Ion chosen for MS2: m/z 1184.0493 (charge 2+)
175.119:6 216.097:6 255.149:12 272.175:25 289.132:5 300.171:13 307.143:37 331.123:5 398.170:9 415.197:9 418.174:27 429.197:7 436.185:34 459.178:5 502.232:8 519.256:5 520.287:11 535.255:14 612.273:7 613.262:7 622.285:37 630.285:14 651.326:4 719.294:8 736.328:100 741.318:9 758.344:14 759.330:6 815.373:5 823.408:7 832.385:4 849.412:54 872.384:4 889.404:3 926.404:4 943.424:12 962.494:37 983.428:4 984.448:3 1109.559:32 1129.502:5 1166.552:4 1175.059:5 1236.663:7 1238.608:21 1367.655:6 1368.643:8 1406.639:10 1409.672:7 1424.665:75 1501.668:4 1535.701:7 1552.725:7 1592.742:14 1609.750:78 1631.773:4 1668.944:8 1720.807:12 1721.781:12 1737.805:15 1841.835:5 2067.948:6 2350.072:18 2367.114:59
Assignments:
internal-SQ	216.097
a2	272.175
y2-H2O	289.132
b2	300.171
y2	307.143
internal-DSQ	331.123
b3	415.197
y3-H2O	418.174
y3	436.185
b4	502.232
y4	535.255
b5-H2O	612.273
b5-NH3	613.262
y5	622.285
b5	630.285
y6-NH3	719.294
y6	736.328
b6-NH3	741.318
b6	758.344
b7	815.373
y7-NH3	832.385
y7	849.412
b8-NH3	926.404
b8	943.424
y8	962.494
b9-NH3	983.428
y9	1109.559
b10	1129.502
y10	1238.608
y11	1367.655
y12	1424.665
b13-NH3	1501.668
y13-NH3	1535.701
y13	1552.725
y14-NH3	1592.742
y14	1609.750
b14	1631.773
y15	1737.805
y18	2067.948
Ranking:
1. WLDSQQGQGEEFLINSVEC[Carbamidomethyl]K	99%
Chemical formula: C102H155N27O36S | Share of listed intensity explained: 77% | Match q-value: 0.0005 | Source protein: Aldehyde dehydrogenase domain-containing protein (NEMVEDRAFT_v1g235302, A7SDD6) | Protein's organism: Nematostella vectensis | Precursor neutral mass: 2366.084 Da | Residues the ladder does not order: W1-L2, C19-K20

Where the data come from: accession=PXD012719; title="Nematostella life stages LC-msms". Material from Nematostella vectensis was analysed. Proteins were cut into peptides with trypsin. The mass spectrometer was Q Exactive. Where isotope peaks gave a fragment's charge, it was converted to its singly charged m/z.